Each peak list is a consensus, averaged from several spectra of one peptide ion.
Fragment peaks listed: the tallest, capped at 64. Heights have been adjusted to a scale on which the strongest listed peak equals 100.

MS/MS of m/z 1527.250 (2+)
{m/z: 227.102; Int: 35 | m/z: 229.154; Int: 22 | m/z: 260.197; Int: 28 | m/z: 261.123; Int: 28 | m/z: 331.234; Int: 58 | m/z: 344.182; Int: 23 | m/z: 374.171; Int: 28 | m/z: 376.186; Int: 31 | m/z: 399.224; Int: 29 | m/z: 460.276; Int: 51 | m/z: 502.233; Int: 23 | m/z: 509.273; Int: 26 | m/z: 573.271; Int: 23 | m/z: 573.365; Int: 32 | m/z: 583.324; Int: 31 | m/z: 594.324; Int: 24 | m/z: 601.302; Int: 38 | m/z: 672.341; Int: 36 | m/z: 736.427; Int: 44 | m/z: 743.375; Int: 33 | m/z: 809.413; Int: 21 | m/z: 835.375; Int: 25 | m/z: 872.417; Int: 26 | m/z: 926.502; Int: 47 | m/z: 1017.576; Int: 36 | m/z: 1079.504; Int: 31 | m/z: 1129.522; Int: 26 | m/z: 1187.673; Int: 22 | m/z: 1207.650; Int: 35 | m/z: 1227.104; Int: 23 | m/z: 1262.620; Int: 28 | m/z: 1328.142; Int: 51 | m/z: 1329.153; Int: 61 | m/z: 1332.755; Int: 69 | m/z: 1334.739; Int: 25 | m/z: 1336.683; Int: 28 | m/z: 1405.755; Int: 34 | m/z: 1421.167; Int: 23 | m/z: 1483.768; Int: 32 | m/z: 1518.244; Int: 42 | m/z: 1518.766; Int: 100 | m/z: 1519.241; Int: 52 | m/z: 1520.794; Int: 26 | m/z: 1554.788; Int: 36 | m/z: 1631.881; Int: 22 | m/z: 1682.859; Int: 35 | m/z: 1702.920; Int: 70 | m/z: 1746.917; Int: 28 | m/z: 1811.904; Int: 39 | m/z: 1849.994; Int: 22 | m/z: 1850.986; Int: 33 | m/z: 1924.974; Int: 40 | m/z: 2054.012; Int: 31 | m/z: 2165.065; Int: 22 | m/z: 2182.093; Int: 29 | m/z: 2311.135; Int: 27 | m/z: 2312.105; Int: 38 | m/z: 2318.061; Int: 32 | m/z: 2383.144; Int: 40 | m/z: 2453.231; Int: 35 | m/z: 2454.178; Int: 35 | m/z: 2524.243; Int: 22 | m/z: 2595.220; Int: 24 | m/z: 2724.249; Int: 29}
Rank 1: VLADMAAAEQELEQAFERWEYLEALK, probability 0.99
PTMs: none
Calculated monoisotopic mass: 3052.4852 Da
Bond coverage: 20 of 25
Residues the ladder does not order: V1-L2, A3-D4, R18-E20, L25-K26
Fragment assignments: 260.197: y2, 331.234: y3, 399.224: b4, 460.276: y4, 573.365: y5, 601.302: b6, 672.341: b7, 736.427: y6, 743.375: b8, 872.417: b9, 1129.522: b11, 1207.650: y9, 1227.104: y20(2+), 1262.620: y21(2+), 1328.142: y22(2+), 1336.683: y10, 1421.167: y24(2+), 1483.768: y11, 1518.244: p-H2O(2+), 1518.766: p-H2O(2+) 13C, 1554.788: y12, 1682.859: y13, 1811.904: y14, 1924.974: y15, 2054.012: y16, 2165.065: y17-NH3, 2182.093: y17, 2311.135: y18, 2312.105: y18 13C, 2318.061: b20, 2453.231: y20, 2524.243: y21

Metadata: Species of origin: Escherichia coli. Fragmentation was done with HCD.